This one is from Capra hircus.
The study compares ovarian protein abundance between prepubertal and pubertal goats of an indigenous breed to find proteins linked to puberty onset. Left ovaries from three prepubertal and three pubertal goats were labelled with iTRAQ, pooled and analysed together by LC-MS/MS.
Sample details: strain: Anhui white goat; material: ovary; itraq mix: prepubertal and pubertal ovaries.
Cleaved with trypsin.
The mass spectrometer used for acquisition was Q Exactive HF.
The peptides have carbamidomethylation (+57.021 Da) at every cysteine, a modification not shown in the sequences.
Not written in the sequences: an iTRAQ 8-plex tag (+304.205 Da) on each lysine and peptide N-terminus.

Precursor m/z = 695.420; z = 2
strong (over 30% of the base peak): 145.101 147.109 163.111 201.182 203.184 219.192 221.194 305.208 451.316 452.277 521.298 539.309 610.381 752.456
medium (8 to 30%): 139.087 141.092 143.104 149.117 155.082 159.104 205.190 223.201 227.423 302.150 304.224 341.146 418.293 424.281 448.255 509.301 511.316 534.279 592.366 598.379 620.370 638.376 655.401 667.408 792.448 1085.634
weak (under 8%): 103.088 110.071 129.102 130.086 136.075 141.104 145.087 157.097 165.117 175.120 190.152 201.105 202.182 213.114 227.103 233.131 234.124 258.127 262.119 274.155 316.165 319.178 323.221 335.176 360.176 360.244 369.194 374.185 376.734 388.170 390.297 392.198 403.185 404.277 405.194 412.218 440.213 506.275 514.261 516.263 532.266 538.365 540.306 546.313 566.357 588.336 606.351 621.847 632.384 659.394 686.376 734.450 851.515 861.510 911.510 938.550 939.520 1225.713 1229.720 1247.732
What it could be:
1) FSVPGFK (0.98)
Molecular formula: C53[13C]14H104N14[15N]2O15
Theoretical neutral mass: 1388.8277 Da
Bonds covered: 6 of 6
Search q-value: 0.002
Source protein: AHNAK nucleoprotein (AHNAK, A0A452EQJ4)
Protein positions: 1444-1450
Species: Capra hircus
Interpreted peaks: 302.150 = int. PGF | 305.208 = whole tag | 376.734 = y4 2+ | 424.281 = a1 | 451.316 = y1 | 452.277 = b1 | 511.316 = a2 | 521.298 = b2-H2O | 539.309 = b2 | 598.379 = y2 | 610.381 = a3 | 620.370 = b3-H2O | 638.376 = b3 | 655.401 = y3 | 752.456 = y4 | 792.448 = b5 | 851.515 = y5 | 938.550 = y6 | 939.520 = b6